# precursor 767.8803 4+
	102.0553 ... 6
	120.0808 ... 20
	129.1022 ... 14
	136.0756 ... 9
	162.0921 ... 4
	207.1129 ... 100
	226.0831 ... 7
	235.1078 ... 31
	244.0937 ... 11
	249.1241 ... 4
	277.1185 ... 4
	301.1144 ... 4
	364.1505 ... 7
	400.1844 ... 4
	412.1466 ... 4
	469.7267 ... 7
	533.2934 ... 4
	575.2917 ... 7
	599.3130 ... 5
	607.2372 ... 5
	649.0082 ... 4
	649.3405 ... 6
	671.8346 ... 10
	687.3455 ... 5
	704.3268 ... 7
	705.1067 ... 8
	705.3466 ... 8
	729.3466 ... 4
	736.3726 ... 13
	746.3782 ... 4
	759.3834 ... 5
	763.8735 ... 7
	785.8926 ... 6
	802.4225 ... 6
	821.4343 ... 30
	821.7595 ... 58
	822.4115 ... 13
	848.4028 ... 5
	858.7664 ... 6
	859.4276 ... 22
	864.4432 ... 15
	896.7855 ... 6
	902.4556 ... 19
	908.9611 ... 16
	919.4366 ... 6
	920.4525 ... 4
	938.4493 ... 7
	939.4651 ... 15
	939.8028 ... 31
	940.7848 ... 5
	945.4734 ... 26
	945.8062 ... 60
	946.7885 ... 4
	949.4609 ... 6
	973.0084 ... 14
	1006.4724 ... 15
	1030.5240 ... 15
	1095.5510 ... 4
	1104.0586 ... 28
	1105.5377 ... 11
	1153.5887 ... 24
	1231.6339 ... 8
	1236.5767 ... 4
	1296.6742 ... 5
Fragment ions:
y5+: 575.2917
y6+: 704.3268
y8+: 938.4493
y8++: 469.7267
y11++: 671.8346
y12++: 729.3466
y13++: 785.8926
y14++: 859.4276
y15++: 908.9611
y16++: 973.0084
y16+++: 649.0082
y17++: 1030.5240
y17+++: 687.3455
y18++: 1104.0586
y18+++: 736.3726
y19++: 1153.5887
y20+++: 802.4225
y21++: 1231.6339
y21+++: 821.4343
y22+++: 864.4432
y23+++: 902.4556
y24+++: 945.4734
b2+: 235.1078
b3+: 364.1505
b5+: 607.2372
y18-NH3++: 1095.5510
a2+: 207.1129
int EN-H2O: 226.0831
int EN: 244.0937
int TF: 249.1241
int FE: 277.1185
int NEG: 301.1144
int NEGV: 400.1844
imm. E: 102.0553
imm. F: 120.0808
y16+++ isotope: 649.3405
y24+++ isotope: 945.8062
Possible identities:
1. SFENEGVVFDKVFLDRTFPHENANTR 99%
Modifications: none | Share of listed intensity explained: 68% | Bond coverage: 17 of 25 | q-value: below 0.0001 | Protein: Histidine biosynthesis bifunctional protein HisB (hisB, F0RCP1) | Location: 78-103 | Observed mass: 3067.492 Da

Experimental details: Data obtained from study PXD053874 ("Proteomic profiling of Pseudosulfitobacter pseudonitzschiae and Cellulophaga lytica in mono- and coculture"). The study covers Cellulophaga lytica and Pseudosulfitobacter pseudonitzschiae. Enzyme used for proteolysis: trypsin. Measured on Orbitrap Exploris 480 (HCD).